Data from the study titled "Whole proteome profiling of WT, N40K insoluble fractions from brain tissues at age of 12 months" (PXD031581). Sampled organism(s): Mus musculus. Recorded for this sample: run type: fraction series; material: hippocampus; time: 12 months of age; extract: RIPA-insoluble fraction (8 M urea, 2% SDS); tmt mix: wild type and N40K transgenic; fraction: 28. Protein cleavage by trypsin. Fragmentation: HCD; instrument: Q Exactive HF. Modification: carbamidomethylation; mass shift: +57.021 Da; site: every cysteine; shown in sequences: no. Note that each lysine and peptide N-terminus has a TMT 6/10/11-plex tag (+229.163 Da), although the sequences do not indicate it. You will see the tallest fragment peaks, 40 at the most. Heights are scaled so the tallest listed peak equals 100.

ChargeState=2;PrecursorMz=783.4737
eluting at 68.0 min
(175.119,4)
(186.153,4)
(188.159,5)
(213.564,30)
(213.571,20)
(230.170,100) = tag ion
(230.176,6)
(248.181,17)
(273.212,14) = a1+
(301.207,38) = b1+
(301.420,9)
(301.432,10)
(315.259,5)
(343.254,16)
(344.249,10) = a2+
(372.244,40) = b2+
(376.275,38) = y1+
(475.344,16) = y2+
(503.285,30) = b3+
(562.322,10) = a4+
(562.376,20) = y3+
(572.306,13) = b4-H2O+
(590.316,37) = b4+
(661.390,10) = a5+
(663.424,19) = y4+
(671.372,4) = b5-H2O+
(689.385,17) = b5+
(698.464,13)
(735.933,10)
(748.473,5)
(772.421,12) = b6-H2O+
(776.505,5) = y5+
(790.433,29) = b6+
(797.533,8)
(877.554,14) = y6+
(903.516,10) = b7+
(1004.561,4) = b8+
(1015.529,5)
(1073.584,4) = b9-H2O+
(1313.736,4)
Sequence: AAMSVTLTSVK
Certainty: 99%
Modified residues: only the fixed ones
Chemical formula: C63[13C]8H126N14[15N]2O20S
Calculated monoisotopic mass: 1564.9264 Da
Mass error: +4.1 ppm
Matched intensity: 74%
Cleavages seen: 10 of 10
Source protein: Sorbin and SH3 domain-containing protein 2 (Sorbs2, Q3UTJ2)
Taxon: Mus musculus
Order not shown by the fragments: none